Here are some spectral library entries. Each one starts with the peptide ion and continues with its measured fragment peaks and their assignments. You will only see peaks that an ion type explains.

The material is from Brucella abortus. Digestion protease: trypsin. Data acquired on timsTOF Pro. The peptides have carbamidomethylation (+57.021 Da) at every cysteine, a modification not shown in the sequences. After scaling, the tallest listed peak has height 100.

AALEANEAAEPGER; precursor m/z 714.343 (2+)
243.136 <11> int LE / 244.090 <11> int NE / 314.173 <14> int ALE / 355.162 <10> int AEPG / 428.249 <16> a5 /
441.205 <10> y4-NH3 / 444.175 <8> int EANE / 456.246 <14> b5 / 458.237 <100> y4 / 552.284 <9> b6-H2O /
569.264 <8> y5-H2O / 587.283 <22> y5 / 643.308 <36> y12²⁺ / 658.323 <21> y6 / 699.331 <32> b7 /
729.351 <89> y7 / 770.363 <8> b8 / 858.395 <28> y8 / 972.438 <59> y9 / 1043.474 <45> y10
How sure: high